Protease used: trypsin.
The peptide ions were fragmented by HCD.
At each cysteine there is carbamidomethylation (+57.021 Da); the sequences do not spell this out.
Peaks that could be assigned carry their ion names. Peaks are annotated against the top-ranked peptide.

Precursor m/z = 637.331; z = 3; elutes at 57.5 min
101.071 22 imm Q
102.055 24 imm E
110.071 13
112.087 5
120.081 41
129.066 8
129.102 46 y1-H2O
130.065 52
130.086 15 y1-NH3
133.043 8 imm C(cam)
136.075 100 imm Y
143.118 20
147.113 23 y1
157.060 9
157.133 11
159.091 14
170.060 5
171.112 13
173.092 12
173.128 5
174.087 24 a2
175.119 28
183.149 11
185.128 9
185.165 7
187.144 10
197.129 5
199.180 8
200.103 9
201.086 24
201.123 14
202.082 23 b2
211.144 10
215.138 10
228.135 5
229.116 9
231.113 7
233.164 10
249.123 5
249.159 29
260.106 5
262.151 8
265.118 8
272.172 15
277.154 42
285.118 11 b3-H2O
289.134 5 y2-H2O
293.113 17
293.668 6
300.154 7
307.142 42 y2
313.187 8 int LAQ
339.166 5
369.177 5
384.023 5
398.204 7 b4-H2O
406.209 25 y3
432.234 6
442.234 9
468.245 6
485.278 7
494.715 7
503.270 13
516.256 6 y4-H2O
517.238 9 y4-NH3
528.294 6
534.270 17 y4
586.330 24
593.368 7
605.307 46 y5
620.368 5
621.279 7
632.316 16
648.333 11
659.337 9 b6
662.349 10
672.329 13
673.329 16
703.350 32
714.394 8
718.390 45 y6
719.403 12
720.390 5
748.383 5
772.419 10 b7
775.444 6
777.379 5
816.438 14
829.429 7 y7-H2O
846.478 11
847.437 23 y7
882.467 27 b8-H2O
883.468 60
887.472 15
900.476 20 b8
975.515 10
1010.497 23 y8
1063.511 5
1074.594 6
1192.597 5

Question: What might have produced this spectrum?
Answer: NSTIKDLQYELAQVCK
Confidence: 90%
Competing matches: n/a

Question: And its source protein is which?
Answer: Dynein regulatory complex subunit 4 (GAS8, O95995), residues 414 to 429.

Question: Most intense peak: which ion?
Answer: The peak at m/z 136.075 is the ion imm Y, which here means the immonium ion of tyrosine.